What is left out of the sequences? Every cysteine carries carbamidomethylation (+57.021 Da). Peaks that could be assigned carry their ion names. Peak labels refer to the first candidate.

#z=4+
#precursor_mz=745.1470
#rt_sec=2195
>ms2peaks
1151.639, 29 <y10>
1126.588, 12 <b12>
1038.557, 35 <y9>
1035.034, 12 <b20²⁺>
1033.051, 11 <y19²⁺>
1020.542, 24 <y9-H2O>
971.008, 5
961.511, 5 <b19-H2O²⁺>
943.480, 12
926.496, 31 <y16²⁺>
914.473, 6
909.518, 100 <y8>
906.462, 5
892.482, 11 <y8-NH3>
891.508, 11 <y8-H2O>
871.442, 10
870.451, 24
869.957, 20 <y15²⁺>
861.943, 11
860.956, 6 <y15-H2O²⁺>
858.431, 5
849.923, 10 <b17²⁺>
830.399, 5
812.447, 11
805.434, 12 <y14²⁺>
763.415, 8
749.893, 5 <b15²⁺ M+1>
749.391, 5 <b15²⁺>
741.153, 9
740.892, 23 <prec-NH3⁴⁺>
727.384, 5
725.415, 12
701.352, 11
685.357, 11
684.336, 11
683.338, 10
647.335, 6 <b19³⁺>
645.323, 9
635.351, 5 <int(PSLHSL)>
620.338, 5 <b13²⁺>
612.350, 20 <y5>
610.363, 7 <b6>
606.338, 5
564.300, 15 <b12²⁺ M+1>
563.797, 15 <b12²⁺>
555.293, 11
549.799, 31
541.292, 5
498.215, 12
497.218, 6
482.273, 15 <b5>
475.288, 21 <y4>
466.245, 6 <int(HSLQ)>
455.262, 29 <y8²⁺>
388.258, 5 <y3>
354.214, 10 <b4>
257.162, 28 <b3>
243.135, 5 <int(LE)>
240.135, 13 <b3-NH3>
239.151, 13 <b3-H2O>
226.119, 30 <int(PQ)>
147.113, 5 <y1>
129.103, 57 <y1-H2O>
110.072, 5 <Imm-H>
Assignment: KGAPQKDSTGGVLEESNKIEPSLHSLQK
Estimated confidence: 99%
Molecular formula: C127H213N37O45
Precursor error: +2.4 ppm
Share of listed intensity explained: 73%
From protein: Protein-lysine methyltransferase METTL21C (METTL21C, Q5VZV1)
Location: 30-57
Taxon: Homo sapiens
Neutral mass: 2976.559 Da
Residues the ladder does not order: K1-A3, D7-T9, G10-V12, S16-N17, P21-L23, L26-Q27

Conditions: This sample is of Homo sapiens origin. The digesting enzyme was trypsin. Fragment ions were generated by HCD.